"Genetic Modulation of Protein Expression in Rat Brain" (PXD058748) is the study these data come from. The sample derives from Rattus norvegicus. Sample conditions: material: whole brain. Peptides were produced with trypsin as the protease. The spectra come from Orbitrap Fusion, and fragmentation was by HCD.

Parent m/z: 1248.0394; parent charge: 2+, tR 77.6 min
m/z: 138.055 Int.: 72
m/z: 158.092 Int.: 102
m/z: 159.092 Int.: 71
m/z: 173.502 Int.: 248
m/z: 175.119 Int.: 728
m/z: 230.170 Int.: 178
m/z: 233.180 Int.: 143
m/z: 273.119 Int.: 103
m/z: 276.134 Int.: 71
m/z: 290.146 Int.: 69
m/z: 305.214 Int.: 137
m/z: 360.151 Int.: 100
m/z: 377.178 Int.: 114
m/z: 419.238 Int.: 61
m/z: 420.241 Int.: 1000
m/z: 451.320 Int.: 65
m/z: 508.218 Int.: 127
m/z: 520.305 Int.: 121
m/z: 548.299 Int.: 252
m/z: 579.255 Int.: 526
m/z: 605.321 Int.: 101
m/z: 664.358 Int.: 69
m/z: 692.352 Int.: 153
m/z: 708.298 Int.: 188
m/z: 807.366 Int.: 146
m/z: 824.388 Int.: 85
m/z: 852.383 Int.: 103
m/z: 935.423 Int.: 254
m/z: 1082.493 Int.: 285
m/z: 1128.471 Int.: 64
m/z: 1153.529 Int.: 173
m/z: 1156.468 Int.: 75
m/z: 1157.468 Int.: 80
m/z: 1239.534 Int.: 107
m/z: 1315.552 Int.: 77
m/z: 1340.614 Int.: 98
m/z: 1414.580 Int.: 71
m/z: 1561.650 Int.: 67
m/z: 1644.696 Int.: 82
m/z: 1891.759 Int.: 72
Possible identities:
1. (+304.21)-DQGSC(+57.02)GSC(+57.02)WAFGAVEAMSDR [firm]
Mods: a TMTpro tag on the N-terminus, carbamidomethylation on C5 and carbamidomethylation on C8
Calculated mass: 2494.0636 Da
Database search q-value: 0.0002
Order taken from the database: G6-C8, G12-A13
Explained peaks:
m/z: 138.055 Int.: 72 = ?
m/z: 158.092 Int.: 102 = y1-17
m/z: 159.092 Int.: 71 = imm(W)
m/z: 173.502 Int.: 248 = ?
m/z: 175.119 Int.: 728 = y1
m/z: 230.170 Int.: 178 = ?
m/z: 233.180 Int.: 143 = ?
m/z: 273.119 Int.: 103 = y2-17
m/z: 276.134 Int.: 71 = internal-AFG
m/z: 290.146 Int.: 69 = y2
m/z: 305.214 Int.: 137 = whole tag
m/z: 360.151 Int.: 100 = y3-17
m/z: 377.178 Int.: 114 = y3
m/z: 419.238 Int.: 61 = ?
m/z: 420.241 Int.: 1000 = b1
m/z: 451.320 Int.: 65 = ?
m/z: 508.218 Int.: 127 = y4
m/z: 520.305 Int.: 121 = a2
m/z: 548.299 Int.: 252 = b2
m/z: 579.255 Int.: 526 = y5
m/z: 605.321 Int.: 101 = b3
m/z: 664.358 Int.: 69 = a4
m/z: 692.352 Int.: 153 = b4
m/z: 708.298 Int.: 188 = y6
m/z: 807.366 Int.: 146 = y7
m/z: 824.388 Int.: 85 = a5
m/z: 852.383 Int.: 103 = b5
m/z: 935.423 Int.: 254 = y9
m/z: 1082.493 Int.: 285 = y10
m/z: 1128.471 Int.: 64 = a8
m/z: 1153.529 Int.: 173 = y11
m/z: 1156.468 Int.: 75 = b8
m/z: 1157.468 Int.: 80 = b8 M+1
m/z: 1239.534 Int.: 107 = precursor-17(2+)
m/z: 1315.552 Int.: 77 = ?
m/z: 1340.614 Int.: 98 = ?
m/z: 1414.580 Int.: 71 = ?
m/z: 1561.650 Int.: 67 = ?
m/z: 1644.696 Int.: 82 = ?
m/z: 1891.759 Int.: 72 = ?